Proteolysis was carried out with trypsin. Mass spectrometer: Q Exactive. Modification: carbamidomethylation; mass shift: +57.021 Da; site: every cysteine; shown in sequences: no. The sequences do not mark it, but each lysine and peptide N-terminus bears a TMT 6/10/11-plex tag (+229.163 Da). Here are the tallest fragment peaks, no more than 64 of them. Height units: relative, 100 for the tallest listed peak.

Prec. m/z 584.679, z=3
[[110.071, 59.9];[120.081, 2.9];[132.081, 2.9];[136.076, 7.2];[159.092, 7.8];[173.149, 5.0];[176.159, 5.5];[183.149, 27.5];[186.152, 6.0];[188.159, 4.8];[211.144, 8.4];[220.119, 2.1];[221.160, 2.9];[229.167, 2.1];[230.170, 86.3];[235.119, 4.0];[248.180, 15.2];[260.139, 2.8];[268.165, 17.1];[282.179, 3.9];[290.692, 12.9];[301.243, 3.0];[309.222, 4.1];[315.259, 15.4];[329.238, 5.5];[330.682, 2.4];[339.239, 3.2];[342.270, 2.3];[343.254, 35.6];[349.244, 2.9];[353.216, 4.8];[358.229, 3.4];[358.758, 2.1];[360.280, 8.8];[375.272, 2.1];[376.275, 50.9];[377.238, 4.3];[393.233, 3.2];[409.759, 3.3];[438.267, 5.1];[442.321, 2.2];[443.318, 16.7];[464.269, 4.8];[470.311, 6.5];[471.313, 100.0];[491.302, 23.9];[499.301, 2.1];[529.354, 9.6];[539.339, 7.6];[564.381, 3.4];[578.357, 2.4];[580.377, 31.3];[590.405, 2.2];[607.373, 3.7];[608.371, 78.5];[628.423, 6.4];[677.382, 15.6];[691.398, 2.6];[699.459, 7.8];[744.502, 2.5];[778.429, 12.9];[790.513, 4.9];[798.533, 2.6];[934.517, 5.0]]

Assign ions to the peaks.
y1 +K = 376.28, y2 +D = 491.30, y3 +W = 677.38, y4 +T = 778.43, y6 +GV = 934.52, b1 +L = 343.25, b2 +Q = 471.31, b3 +H = 608.37, b4 2+ +P = 353.22, b5 2+ +L = 409.76, b6 2+ +G = 438.27, y3-NH3 2+ = 330.68, a1 = 315.26, a2 = 443.32, a3 = 580.38, internal PL-CO = 183.15, internal PL = 211.14, internal HP = 235.12, internal PLG = 268.17, imm(H) = 110.07, imm(W) = 159.09, tag ion = 230.17

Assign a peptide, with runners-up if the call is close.
LQHPLGVTWDK
Conf.: 0.99